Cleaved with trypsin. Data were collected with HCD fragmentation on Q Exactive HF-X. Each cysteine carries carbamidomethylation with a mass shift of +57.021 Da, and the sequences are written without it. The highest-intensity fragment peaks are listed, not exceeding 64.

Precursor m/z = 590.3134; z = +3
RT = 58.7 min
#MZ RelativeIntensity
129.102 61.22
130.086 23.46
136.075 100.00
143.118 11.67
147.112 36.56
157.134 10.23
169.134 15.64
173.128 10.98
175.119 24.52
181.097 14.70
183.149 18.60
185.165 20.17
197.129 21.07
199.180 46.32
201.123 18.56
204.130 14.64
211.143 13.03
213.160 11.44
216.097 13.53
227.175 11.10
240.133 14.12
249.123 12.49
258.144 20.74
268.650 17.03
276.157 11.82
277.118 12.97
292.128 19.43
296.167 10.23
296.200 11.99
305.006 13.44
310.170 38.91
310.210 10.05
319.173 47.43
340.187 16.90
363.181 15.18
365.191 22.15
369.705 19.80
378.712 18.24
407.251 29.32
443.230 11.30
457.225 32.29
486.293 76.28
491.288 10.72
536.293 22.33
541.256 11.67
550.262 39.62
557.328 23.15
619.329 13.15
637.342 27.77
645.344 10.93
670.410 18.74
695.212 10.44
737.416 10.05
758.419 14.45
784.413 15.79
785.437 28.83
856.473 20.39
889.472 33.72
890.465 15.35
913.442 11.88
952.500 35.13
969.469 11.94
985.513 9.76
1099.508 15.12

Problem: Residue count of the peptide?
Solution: 15 residues long.

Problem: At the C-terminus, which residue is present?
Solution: Residue: lysine (K).

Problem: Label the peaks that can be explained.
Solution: 147.112 y1 | 276.157 y2 | 486.293 y4 | 557.328 y5 | 670.410 y6 | 785.437 y7 | 856.473 y8 | 985.513 y9 | 407.251 b3 | 204.130 b3²⁺ | 536.293 b4 | 268.650 b4²⁺ | 637.342 b5 | 319.173 b5²⁺ | 784.413 b6 | 913.442 b7 | 457.225 b7²⁺ | 1099.508 b9 | 550.262 b9²⁺ | 129.102 y1-H2O | 130.086 y1-NH3 | 258.144 y2-H2O | 619.329 b5-H2O | 310.170 b5-H2O²⁺ | 541.256 b9-H2O²⁺ | 183.149 int(PL-CO) | 211.143 int(PL) | 249.123 int(TF) | 277.118 int(FE) | 340.187 int(PLE)

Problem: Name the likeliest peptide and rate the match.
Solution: RLHETFEADLAPLEK (secure, 99%)

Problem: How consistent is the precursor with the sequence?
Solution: The m/z calculates to 590.3125, so the error is +1.6 ppm.